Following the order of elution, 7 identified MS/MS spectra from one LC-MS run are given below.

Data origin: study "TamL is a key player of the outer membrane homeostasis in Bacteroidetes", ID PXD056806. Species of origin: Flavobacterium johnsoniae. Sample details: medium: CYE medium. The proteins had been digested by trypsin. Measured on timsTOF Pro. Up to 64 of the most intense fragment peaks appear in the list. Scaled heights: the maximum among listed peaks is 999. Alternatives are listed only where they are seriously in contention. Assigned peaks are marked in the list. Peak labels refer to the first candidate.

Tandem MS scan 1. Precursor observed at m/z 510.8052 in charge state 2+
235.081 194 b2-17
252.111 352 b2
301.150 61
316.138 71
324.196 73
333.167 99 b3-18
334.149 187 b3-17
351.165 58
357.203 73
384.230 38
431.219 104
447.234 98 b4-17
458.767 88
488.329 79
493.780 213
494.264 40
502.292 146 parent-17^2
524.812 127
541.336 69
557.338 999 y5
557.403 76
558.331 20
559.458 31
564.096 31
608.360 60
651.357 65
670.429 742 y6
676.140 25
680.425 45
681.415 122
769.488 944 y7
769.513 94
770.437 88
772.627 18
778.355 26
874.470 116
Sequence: NHVIPTAIR
Confidence: 90%
Mods: none; Bond coverage: 3 of 8; Measured neutral mass: 1019.596 Da

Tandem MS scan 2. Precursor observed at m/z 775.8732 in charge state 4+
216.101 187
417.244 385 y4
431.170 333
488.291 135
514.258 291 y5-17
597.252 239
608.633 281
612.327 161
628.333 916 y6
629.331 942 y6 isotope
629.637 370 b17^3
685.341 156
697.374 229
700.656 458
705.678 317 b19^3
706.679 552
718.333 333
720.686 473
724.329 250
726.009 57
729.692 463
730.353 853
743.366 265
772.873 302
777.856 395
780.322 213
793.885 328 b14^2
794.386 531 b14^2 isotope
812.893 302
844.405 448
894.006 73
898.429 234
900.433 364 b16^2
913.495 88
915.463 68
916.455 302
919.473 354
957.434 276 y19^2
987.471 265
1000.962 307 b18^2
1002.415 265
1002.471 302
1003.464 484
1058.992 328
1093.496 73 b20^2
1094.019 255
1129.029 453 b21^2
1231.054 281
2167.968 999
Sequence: TTAQIHTNYRDGLDVNSNNAATNPNGVNK isolated at M+1
Confidence: 90%
Mods: none; Bond coverage: 10 of 28; Measured neutral mass: 3099.464 Da (M+1 peak)

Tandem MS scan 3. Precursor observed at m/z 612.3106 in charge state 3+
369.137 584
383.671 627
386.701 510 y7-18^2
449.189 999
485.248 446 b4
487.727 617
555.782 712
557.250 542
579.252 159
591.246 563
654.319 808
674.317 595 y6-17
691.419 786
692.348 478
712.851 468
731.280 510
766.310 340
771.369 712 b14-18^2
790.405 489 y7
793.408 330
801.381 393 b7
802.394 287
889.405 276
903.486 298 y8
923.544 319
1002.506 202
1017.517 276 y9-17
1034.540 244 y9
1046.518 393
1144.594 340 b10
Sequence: QRAETQSMIVLMNGEK
Confidence: 90%
Mods: none; Bond coverage: 5 of 15; Measured neutral mass: 1833.910 Da

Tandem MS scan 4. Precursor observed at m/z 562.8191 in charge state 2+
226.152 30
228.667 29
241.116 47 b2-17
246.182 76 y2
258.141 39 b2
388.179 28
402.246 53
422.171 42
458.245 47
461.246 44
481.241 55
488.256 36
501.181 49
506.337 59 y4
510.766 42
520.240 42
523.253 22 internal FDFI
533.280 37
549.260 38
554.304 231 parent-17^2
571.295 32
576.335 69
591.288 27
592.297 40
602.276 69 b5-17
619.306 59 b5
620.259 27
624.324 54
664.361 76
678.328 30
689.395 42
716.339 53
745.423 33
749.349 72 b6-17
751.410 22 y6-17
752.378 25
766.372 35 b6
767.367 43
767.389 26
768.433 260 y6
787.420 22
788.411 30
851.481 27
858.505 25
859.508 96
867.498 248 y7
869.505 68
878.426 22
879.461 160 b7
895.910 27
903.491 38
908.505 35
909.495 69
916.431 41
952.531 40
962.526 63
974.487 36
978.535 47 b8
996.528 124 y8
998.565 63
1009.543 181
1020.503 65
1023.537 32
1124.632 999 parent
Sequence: KEVFDFIVK
Confidence: 99%
Mods: none; Bond coverage: 7 of 8; Measured neutral mass: 1123.624 Da

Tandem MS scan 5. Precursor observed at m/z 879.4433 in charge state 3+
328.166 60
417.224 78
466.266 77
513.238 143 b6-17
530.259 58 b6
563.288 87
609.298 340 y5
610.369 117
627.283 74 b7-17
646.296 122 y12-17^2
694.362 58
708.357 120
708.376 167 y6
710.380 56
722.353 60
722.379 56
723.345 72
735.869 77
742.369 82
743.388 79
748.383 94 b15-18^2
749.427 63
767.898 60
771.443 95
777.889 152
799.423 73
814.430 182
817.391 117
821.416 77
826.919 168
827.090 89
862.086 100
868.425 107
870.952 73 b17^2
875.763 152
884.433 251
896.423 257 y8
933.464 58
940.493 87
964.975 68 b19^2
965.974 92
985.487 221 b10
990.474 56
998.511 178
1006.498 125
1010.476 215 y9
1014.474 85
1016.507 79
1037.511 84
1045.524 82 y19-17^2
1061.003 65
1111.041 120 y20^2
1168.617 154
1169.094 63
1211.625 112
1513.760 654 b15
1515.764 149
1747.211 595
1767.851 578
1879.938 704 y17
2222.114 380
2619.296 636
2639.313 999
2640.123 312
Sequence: ASGSLNNILDTNKGQINGMVSNFNK
Confidence: 90%
Mods: none; Bond coverage: 9 of 24; Protein match: Phospholipid/cholesterol/gamma-HCH transport system substrate-binding protein (SAMN05444388_10254, A0A1M5IDS1); Measured neutral mass: 2635.308 Da

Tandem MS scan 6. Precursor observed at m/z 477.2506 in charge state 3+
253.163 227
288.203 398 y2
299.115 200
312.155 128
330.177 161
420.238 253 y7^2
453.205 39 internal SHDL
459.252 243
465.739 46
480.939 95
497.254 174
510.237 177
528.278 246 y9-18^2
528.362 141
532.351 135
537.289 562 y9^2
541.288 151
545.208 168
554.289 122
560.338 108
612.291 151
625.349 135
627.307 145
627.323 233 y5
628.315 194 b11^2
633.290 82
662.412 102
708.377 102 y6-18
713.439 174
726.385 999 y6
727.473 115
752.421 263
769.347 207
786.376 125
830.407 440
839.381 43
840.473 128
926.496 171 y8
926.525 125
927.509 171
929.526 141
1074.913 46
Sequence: DQLFSIVSHDLR
Confidence: 99%
Mods: none; Bond coverage: 7 of 11; Measured neutral mass: 1428.730 Da

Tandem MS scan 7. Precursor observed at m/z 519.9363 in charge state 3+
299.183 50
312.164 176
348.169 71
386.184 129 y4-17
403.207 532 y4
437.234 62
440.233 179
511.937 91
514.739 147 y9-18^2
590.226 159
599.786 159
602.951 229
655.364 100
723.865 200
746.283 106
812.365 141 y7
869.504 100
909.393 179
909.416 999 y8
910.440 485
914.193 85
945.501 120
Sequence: LVWIHPFFDGNGR
Confidence: 90%
Mods: none; Bond coverage: 3 of 12; Protein match: Filamentation induced by cAMP protein Fic (Fjoh_4508, A5FBB3); Measured neutral mass: 1556.787 Da